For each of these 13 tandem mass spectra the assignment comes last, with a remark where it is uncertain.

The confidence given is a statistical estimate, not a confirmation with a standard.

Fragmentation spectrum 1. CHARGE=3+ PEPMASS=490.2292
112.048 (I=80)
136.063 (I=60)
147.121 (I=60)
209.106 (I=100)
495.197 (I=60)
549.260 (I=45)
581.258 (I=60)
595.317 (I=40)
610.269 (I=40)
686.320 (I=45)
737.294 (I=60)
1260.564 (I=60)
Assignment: AHVNDVNFT(ph)PFK
Estimated confidence: weak
Peak identities: {"209.106": "b2", "581.258": "y9^2", "1260.564": "y10"}

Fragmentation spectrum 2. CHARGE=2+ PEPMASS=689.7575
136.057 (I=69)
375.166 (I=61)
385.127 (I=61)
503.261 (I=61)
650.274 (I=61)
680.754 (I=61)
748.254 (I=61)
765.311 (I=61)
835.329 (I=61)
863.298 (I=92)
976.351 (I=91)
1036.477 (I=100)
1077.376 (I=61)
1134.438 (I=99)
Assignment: EDGTIDFDDGS(ph)K
Estimated confidence: strong
Formula: C53H80N13O28P
Calculated mass: 1377.4973 Da
Precursor mass error: +2.3 ppm
Share of listed intensity explained: 63%
Source protein: Phosphoenolpyruvate carboxykinase (ATP) (pckA, Q8X733)
Residues: 317-328
Protein's organism: Escherichia coli
Order not shown by the fragments: E1-D2, G3-T4, F7-K12
Peak identities: {"650.274": "y6-H3PO4", "680.754": "precursor-H2O^2", "748.254": "y6", "765.311": "y7-H3PO4", "863.298": "y7", "976.351": "y8", "1036.477": "y10-H3PO4", "1134.438": "y10"}

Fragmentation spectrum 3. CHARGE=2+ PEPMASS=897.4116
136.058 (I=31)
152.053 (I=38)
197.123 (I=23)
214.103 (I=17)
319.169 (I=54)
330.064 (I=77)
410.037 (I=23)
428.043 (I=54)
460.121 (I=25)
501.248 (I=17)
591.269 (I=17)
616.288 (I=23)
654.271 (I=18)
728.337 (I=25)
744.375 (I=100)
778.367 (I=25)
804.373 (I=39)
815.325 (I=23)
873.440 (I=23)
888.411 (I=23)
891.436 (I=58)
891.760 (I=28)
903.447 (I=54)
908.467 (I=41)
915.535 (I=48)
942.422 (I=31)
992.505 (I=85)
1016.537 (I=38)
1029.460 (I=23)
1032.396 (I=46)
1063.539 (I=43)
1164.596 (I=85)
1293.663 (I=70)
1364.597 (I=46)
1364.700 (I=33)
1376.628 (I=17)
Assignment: GISY(ph)ETATFPWAASGR
Estimated confidence: weak
Next best: GIS(ph)YETATFPWAASGR, weak
Too few site-determining ions to place the modification firmly.
Source protein: Dihydrolipoyl dehydrogenase (lpdA, P0A9P2)
Residues: 371-386
Protein's organism: Escherichia coli
Peak identities for the first candidate: {"319.169": "y3", "744.375": "y7", "873.440": "y8-H2O", "891.436": "y8", "992.505": "y9", "1032.396": "b9-H2O", "1063.539": "y10", "1164.596": "y11"}

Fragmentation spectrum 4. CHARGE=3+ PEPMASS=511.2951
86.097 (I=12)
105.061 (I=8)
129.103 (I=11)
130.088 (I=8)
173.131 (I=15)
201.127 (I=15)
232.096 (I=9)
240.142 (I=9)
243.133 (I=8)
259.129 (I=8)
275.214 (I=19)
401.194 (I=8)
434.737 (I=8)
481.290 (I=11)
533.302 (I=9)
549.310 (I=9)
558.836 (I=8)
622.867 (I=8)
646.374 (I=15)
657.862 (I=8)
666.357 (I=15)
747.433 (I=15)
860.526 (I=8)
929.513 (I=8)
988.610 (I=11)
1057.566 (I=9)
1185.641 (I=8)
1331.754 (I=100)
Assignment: SISQQKITLEEKK
Estimated confidence: very strong
Formula: C66H118N18O23
Calculated mass: 1530.8617 Da
Precursor mass error: +1.1 ppm
Share of listed intensity explained: 69%
Source protein: Intermembrane phospholipid transport system binding protein MlaC (mlaC, P0ADV7)
Residues: 199-211
Protein's organism: Escherichia coli
Order not shown by the fragments: S1-I2
Peak identities: {"86.097": "L/I immonium", "129.103": "y1-H2O", "130.088": "y1-NH3", "173.131": "a2", "201.127": "b2", "275.214": "y2", "533.302": "y4", "558.836": "y9^2", "622.867": "y10^2", "646.374": "y5", "657.862": "y11-NH3^2", "747.433": "y6", "860.526": "y7", "988.610": "y8", "1331.754": "y11"}

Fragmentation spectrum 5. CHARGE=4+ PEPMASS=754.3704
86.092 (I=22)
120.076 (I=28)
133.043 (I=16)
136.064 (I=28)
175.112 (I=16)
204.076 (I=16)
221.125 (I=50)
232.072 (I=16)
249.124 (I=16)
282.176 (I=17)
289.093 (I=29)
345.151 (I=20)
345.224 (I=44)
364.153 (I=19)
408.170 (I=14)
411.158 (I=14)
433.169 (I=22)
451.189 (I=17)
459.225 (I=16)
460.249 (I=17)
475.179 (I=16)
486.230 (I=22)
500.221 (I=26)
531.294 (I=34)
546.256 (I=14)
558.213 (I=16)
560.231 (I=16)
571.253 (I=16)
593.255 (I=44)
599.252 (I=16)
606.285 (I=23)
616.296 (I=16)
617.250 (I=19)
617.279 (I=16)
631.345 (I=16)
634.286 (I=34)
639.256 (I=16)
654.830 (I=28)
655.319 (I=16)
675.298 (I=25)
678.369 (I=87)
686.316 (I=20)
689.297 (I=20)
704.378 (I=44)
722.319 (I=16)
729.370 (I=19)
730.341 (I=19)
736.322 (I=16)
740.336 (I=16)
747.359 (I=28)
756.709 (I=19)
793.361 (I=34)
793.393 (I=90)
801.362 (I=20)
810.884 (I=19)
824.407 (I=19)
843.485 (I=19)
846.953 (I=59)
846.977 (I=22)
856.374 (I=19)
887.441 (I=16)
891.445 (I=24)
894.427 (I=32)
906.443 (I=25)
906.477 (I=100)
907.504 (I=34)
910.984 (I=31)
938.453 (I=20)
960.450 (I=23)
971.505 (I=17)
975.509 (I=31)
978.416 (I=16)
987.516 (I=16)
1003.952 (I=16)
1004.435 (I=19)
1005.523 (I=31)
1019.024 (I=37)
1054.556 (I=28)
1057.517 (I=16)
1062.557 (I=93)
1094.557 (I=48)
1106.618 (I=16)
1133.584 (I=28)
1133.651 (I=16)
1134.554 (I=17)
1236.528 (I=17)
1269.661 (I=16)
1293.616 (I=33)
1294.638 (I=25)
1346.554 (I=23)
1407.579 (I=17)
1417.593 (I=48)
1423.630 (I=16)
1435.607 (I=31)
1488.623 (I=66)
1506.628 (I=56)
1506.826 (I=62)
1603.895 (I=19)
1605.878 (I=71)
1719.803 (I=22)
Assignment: TFDNGVIC(cam)ASEQSVVVVDSVYDAVRER
Estimated confidence: strong
Formula: C128H204N36O46S
Calculated mass: 3013.4451 Da
Precursor mass error: +2.4 ppm
Share of listed intensity explained: 24%
Source protein: Bifunctional aldehyde-alcohol dehydrogenase AdhE (adhE, P0A9Q8)
Residues: 239-265
Protein's organism: Escherichia coli
Order not shown by the fragments: T1-F2, N4-V6, C8-A9, V17-D18, S19-R27
Peak identities: {"133.043": "C(cam) immonium", "221.125": "a2", "249.124": "b2", "364.153": "b3", "617.250": "b6-NH3", "634.286": "b6", "654.830": "y11^2", "704.378": "y12^2", "729.370": "b7-H2O", "730.341": "b7-NH3", "747.359": "b7", "756.709": "y20^3", "846.953": "y15^2", "891.445": "y7-NH3", "910.984": "y16^2", "975.509": "y17^2", "978.416": "b9", "1019.024": "y18^2", "1094.557": "y9", "1134.554": "y20^2", "1605.878": "y14"}

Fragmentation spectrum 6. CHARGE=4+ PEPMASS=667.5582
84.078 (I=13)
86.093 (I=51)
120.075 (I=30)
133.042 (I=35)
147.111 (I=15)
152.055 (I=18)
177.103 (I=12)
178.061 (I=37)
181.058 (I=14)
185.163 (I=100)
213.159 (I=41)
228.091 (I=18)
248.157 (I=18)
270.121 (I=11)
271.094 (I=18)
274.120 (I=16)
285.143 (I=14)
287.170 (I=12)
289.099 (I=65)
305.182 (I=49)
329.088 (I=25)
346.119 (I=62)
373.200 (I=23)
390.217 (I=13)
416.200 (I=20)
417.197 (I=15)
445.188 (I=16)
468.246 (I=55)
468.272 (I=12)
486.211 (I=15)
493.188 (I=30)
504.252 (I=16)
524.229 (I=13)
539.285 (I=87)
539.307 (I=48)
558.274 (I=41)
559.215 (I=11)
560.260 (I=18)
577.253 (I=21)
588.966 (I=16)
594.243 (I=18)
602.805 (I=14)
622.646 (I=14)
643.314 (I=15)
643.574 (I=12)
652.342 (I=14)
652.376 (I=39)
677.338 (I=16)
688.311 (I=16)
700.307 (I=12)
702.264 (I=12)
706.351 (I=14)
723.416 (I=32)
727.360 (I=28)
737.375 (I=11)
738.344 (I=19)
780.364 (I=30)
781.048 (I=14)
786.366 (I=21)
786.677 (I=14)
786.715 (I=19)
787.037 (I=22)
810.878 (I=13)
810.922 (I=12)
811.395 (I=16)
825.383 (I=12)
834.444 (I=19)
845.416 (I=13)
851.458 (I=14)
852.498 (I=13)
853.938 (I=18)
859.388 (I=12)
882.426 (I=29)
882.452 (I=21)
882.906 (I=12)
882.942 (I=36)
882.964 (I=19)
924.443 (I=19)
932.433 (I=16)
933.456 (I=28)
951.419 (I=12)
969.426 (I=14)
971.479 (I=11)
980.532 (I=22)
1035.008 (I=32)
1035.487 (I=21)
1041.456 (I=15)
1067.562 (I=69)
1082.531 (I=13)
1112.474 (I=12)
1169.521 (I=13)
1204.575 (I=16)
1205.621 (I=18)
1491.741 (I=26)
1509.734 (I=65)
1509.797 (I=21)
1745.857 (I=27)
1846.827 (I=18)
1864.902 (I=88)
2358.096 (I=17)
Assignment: VIC(cam)QGFTGS(ph)QGTFHSEQAIAYGTK
Estimated confidence: weak
Next best: VIC(cam)QGFTGSQGT(ph)FHSEQAIAYGTK, very weak; VIC(cam)QGFTGSQGTFHS(ph)EQAIAYGTK, very weak; VIC(cam)QGFT(ph)GSQGTFHSEQAIAYGTK, very weak
Too few site-determining ions to place the modification firmly.
Source protein: Succinate--CoA ligase [ADP-forming] subunit alpha (sucD, P0AGF1)
Residues: 11-34
Protein's organism: Escherichia coli
Peak identities for the first candidate: {"133.042": "C(cam) immonium", "147.111": "y1", "185.163": "a2", "213.159": "b2", "248.157": "y2", "287.170": "y3-H2O", "305.182": "y3", "346.119": "int(C(cam)QG)", "468.246": "y4", "493.188": "int(C(cam)QGF)", "539.285": "y5", "558.274": "b5", "602.805": "y11^2", "652.376": "y6", "688.311": "b6-NH3", "723.416": "y7", "810.878": "y15-NH3^2", "834.444": "y8-NH3", "851.458": "y8", "882.426": "y17-H3PO4^2", "932.433": "b9-H3PO4", "1035.008": "y20-H3PO4^2", "1204.575": "y11", "1491.741": "y14-H2O", "1509.734": "y14", "1846.827": "b17-H3PO4", "1864.902": "y18-H3PO4"}

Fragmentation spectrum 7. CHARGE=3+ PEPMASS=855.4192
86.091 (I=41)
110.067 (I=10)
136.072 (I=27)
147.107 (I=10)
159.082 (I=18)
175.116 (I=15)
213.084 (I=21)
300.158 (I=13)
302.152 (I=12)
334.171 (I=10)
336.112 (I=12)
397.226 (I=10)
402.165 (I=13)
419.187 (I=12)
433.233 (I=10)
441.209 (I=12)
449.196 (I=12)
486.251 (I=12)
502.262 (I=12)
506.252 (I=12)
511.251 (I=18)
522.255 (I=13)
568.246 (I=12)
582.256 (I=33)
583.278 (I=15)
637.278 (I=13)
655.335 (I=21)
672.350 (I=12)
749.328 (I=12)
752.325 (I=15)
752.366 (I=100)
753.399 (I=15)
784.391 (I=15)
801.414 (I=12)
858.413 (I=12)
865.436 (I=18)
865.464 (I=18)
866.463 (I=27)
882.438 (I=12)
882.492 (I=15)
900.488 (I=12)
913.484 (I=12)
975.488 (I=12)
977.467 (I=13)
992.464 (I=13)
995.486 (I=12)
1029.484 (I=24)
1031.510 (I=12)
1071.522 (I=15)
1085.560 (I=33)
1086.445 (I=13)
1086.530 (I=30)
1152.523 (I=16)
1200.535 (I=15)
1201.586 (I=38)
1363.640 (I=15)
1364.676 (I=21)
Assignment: SALTEGLEVMGIYDGYLGLYEDR
Estimated confidence: strong
Formula: C114H174N26O39S
Calculated mass: 2563.2152 Da
Precursor mass error: +8.0 ppm
Share of listed intensity explained: 30%
Source protein: ATP-dependent 6-phosphofructokinase isozyme 1 (pfkA, P0A797)
Residues: 27-49
Protein's organism: Escherichia coli
Order not shown by the fragments: S1-L7, V9-M10, G11-I12, D14-Y16, G18-L19, E21-D22
Peak identities: {"175.116": "y1", "302.152": "int(MGI)", "402.165": "y3-NH3", "419.187": "y3", "506.252": "y8-NH3^2", "582.256": "y4", "672.350": "b7", "752.366": "y6", "801.414": "b8", "865.436": "y7", "1031.510": "b10", "1200.535": "y10", "1363.640": "y11", "1364.676": "b13"}

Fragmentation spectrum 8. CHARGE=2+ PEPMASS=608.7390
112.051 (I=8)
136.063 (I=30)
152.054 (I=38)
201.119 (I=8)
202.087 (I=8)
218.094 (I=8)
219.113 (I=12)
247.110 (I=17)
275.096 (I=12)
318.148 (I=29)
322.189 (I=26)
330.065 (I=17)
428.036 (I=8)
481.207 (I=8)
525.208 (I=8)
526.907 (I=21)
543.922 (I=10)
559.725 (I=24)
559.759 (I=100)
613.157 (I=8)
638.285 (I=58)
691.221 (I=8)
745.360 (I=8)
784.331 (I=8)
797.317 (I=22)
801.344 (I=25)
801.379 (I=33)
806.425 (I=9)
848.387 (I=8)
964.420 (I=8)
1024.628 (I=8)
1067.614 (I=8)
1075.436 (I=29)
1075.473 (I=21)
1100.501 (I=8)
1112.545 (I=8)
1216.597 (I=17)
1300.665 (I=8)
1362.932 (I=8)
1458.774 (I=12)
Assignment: AT(ph)YYSNDFR
Estimated confidence: very strong
Formula: C51H70N13O20P
Calculated mass: 1215.4598 Da
Precursor mass error: +3.0 ppm
Share of listed intensity explained: 40%
Source protein: Elongation factor P (efp, P0A6N6)
Residues: 2-10
Protein's organism: Escherichia coli
Order not shown by the fragments: A1-T2, S5-D7, F8-R9
Peak identities: {"318.148": "b3-H3PO4", "322.189": "y2", "481.207": "b4-H3PO4", "559.759": "precursor-H3PO4^2", "638.285": "y5", "784.331": "y6-NH3", "797.317": "b7-H3PO4", "801.344": "y6", "964.420": "y7"}

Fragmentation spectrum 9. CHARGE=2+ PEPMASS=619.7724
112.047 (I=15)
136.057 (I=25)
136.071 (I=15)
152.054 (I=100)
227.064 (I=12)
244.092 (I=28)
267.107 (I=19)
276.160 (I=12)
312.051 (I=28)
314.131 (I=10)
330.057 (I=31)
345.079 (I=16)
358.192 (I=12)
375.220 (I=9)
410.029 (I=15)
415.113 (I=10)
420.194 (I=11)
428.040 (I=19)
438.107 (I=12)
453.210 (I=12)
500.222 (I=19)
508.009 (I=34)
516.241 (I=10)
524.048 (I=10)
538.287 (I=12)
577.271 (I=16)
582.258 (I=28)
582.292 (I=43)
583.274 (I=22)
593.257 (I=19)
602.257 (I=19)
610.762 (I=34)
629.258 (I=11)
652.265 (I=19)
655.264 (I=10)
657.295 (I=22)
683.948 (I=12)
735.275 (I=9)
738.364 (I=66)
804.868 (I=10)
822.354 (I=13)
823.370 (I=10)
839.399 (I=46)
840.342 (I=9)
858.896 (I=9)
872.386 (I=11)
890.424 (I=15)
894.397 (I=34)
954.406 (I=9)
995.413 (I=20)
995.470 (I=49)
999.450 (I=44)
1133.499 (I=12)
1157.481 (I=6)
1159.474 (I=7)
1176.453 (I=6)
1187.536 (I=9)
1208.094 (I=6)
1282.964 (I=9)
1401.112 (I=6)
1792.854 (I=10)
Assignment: DQTY(ph)LYVEK
Estimated confidence: moderate
Next best: DQT(ph)YLYVEK, very weak
Too few site-determining ions to place the modification firmly.
Source protein: Protein YcgL (ycgL, P0AB45)
Residues: 23-31
Protein's organism: Escherichia coli
Peak identities for the first candidate: {"227.064": "b2-NH3", "244.092": "b2", "276.160": "y2", "358.192": "y3-NH3", "375.220": "y3", "538.287": "y4", "610.762": "precursor-H2O^2", "894.397": "y6"}

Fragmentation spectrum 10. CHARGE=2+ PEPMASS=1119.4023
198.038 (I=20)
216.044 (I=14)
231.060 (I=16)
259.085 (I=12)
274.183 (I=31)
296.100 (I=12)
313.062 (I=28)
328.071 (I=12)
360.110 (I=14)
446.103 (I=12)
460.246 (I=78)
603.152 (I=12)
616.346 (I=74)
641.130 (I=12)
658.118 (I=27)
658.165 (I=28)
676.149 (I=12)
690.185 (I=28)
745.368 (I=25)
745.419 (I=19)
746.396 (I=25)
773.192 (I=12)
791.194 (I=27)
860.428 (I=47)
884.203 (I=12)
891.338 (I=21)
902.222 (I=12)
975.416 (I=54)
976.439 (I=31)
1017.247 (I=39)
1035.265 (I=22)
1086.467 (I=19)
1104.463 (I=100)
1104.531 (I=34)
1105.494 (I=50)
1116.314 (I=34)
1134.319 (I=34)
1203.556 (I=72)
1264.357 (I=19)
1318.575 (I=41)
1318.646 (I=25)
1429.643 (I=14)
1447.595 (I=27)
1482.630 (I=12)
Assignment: DDDSY(ph)DEDVEDDEGVGEVR
Estimated confidence: strong
Next best: DDDS(ph)YDEDVEDDEGVGEVR, very weak
Too few site-determining ions to place the modification firmly.
Formula: C85H125N22O47P
Calculated mass: 2236.7805 Da
Precursor mass error: +4.3 ppm
Share of listed intensity explained: 53%
Source protein: Cell division protein ZipA (zipA, Q8X492)
Residues: 49-67
Protein's organism: Escherichia coli
Order not shown by the fragments: D3-Y5, E10-D11, D12-E13, G14-V15, G16-E17, V18-R19
Peak identities for the first candidate: {"216.044": "Y(ph) immonium", "231.060": "b2", "274.183": "y2", "460.246": "y4", "616.346": "y6", "676.149": "b5", "860.428": "y8", "902.222": "b7-H2O", "1017.247": "b8-H2O", "1035.265": "b8", "1086.467": "y10-H2O", "1104.463": "y10", "1116.314": "b9-H2O", "1134.319": "b9", "1203.556": "y11", "1318.575": "y12", "1447.595": "y13"}

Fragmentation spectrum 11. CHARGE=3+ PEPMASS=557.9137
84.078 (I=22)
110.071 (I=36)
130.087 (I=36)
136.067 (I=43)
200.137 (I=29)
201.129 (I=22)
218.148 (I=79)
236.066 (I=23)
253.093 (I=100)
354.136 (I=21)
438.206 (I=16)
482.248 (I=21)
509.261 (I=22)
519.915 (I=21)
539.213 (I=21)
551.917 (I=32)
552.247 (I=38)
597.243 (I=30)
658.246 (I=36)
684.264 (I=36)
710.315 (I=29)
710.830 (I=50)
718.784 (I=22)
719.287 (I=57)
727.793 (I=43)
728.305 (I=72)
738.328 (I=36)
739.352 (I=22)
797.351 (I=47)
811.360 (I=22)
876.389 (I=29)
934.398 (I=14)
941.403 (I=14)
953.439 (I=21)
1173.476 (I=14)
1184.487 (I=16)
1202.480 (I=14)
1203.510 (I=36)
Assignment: DHTSDQLHEEFDAK
Estimated confidence: strong
Formula: C70H102N20O28
Calculated mass: 1670.7172 Da
Precursor mass error: +1.2 ppm
Share of listed intensity explained: 52%
Source protein: Lysine--tRNA ligase, heat inducible (lysU, P0A8N6)
Residues: 43-56
Protein's organism: Escherichia coli
Order not shown by the fragments: D1-H2, S4-Q6, E9-D12, A13-K14
Peak identities: {"110.071": "H immonium", "130.087": "y1-NH3", "218.148": "y2", "253.093": "b2", "354.136": "b3", "438.206": "y7^2", "551.917": "precursor-H2O^3", "552.247": "precursor-NH3^3", "684.264": "b6", "710.315": "y12^2", "718.784": "b12-H2O^2", "719.287": "b12-NH3^2", "727.793": "b12^2", "738.328": "y6", "797.351": "b7", "934.398": "b8"}

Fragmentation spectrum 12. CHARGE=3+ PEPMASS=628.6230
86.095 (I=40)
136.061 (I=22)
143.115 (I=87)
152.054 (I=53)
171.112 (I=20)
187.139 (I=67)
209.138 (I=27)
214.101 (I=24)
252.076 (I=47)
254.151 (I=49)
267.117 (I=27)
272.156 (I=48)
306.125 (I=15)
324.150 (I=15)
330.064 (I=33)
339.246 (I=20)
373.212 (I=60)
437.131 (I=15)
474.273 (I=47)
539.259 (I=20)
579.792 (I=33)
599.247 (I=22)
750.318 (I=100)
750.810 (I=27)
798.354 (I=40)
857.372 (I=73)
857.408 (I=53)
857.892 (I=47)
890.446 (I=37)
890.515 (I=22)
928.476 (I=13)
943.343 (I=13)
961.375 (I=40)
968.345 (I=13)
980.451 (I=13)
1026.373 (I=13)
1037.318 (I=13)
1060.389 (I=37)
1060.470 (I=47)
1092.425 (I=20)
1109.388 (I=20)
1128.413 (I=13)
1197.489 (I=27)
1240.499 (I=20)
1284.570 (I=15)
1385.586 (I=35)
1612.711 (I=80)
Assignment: GITINTSHVEY(ph)DTPTR
Estimated confidence: strong
Formula: C77H123N22O31P
Calculated mass: 1882.8462 Da
Precursor mass error: +0.5 ppm
Share of listed intensity explained: 39%
Source protein: Elongation factor Tu (tufA, P0A6N3)
Residues: 60-75
Protein's organism: Escherichia coli
Order not shown by the fragments: G1-I2, T6-S7, H8-V9, E10-D12, T13-R16
Peak identities: {"86.095": "L/I immonium", "171.112": "b2", "254.151": "b3-H2O", "272.156": "b3", "474.273": "y4", "599.247": "y9^2", "750.318": "y12^2", "798.354": "y13-NH3^2", "857.372": "y14^2", "943.343": "y7-H2O", "961.375": "y7", "1197.489": "y9", "1385.586": "y11", "1612.711": "y13"}

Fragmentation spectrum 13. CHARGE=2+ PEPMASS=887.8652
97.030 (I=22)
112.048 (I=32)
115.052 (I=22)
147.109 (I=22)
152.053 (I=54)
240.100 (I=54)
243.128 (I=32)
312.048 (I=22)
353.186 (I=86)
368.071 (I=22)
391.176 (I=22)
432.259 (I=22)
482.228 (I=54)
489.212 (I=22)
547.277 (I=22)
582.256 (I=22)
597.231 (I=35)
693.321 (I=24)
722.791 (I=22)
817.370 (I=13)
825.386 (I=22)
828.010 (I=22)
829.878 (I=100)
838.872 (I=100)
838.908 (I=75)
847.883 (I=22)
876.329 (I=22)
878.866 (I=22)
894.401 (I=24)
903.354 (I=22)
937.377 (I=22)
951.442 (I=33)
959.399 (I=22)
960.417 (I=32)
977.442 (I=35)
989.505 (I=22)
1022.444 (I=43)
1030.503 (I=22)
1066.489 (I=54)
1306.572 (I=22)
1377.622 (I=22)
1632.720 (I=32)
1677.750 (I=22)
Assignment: (pyro)-QQIEEATS(ph)DYDREK
Estimated confidence: strong
Formula: C70H108N19O33P
Calculated mass: 1773.7095 Da
Precursor mass error: +3.6 ppm
Share of listed intensity explained: 34%
Source protein: Chaperonin GroEL (groEL, P0A6F7)
Residues: 351-364
Protein's organism: Escherichia coli
Order not shown by the fragments: Q1-Q2, E5-S8, D9-Y10, R12-K14
Peak identities: {"240.100": "b2", "353.186": "b3", "432.259": "y3", "482.228": "b4", "547.277": "y4", "693.321": "y5-NH3", "825.386": "y6", "838.872": "precursor-H3PO4^2", "878.866": "precursor-H2O^2", "894.401": "y7-H3PO4", "1066.489": "y9-H3PO4"}

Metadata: Species sampled: Escherichia coli. Digestion enzyme: trypsin. The instrument in this experiment was TripleTOF 5600.